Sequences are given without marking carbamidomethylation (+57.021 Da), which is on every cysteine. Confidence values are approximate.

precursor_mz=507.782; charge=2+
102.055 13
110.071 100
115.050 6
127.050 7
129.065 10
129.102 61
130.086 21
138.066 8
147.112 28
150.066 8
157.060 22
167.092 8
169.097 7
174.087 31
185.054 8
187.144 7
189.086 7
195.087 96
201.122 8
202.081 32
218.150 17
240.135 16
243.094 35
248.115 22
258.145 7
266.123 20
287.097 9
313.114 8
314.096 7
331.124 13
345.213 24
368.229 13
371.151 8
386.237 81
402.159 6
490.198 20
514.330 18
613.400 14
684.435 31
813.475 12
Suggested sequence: NSEAVKPAAK (prob. 99%)
Chemical formula: C43H75N13O15 | Calculated monoisotopic mass: 1013.5506 Da | Share of listed intensity explained: 50% | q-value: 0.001 | Order not shown by the fragments: N1-S2, P7-A8
Peaks accounted for:
147.112 y1
218.150 y2
386.237 y4
514.330 y5
613.400 y6
684.435 y7
813.475 y8
202.081 b2
331.124 b3
402.159 b4
129.102 y1-H2O
130.086 y1-NH3
201.122 y2-NH3
368.229 y4-H2O
185.054 b2-NH3
313.114 b3-H2O
314.096 b3-NH3
174.087 a2
240.135 int(PAA)
102.055 E immonium

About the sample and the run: Proteins were subjected to digestion with trypsin. Acquisition was done on Q Exactive. The software merged each recognised isotope cluster into one peak at charge 1.